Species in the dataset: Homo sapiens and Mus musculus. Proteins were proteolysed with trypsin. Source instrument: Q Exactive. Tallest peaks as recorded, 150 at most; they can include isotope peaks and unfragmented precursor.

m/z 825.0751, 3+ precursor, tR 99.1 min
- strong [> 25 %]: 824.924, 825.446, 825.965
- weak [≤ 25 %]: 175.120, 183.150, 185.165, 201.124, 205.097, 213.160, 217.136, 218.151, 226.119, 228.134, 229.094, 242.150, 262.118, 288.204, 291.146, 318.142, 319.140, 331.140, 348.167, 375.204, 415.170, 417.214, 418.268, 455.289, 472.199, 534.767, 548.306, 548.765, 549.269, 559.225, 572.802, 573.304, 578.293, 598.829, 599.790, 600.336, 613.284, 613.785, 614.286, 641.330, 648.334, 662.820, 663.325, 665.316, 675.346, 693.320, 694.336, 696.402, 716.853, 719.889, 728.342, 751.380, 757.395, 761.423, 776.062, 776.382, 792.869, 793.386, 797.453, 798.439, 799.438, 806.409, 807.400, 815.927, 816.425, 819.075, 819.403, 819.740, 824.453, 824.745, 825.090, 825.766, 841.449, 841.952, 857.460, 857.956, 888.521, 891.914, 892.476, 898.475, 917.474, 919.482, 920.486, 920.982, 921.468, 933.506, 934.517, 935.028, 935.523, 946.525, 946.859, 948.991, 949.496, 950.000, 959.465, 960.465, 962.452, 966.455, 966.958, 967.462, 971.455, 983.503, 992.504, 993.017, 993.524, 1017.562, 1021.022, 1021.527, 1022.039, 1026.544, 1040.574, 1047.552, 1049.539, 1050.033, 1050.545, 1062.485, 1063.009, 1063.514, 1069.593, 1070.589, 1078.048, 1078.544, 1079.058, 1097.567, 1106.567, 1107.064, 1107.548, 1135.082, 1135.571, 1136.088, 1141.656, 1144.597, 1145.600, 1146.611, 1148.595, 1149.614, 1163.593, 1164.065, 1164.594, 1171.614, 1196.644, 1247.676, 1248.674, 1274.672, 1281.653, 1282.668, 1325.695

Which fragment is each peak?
{"175.120": "y1", "205.097": "b2", "226.119": "int PGA", "229.094": "int GGGG", "242.150": "int GAL", "262.118": "b3", "291.146": "a4", "319.140": "b4", "415.170": "b6-H2O", "472.199": "b7-H2O", "559.225": "b8-H2O", "572.802": "y11++", "573.304": "y11++ iso1", "578.293": "y5", "641.330": "y12++", "665.316": "b16++", "693.320": "y6", "806.409": "y7", "819.075": "p-H2O+++", "819.403": "p-H2O+++ iso1", "819.740": "p-H2O+++ iso2", "841.449": "y16++", "841.952": "y16++ iso1", "919.482": "y8", "920.486": "y18++", "920.982": "y18++ iso1", "948.991": "y19++", "949.496": "y19++ iso1", "950.000": "y19++ iso2", "983.503": "y20-H2O++", "992.504": "y20++", "1021.022": "y21++", "1021.527": "y21++ iso1", "1047.552": "y10", "1049.539": "y22++", "1050.033": "y22++ iso1", "1078.048": "y23++", "1078.544": "y23++ iso1", "1097.567": "y24-H2O++", "1106.567": "y24++", "1107.064": "y24++ iso1", "1135.082": "y25++", "1144.597": "y11", "1145.600": "y11 iso1", "1146.611": "y11 iso2", "1163.593": "y26++", "1281.653": "y12"}

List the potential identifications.
FGGGGGGSGGTSSLIHPGALLDSQSTR - secure
Probable second peptide in the scan: LVLEVAQHLGESTVR (2+), giving b2 213.160, b4 455.289, y6 648.334, y8 898.475, y11 1196.644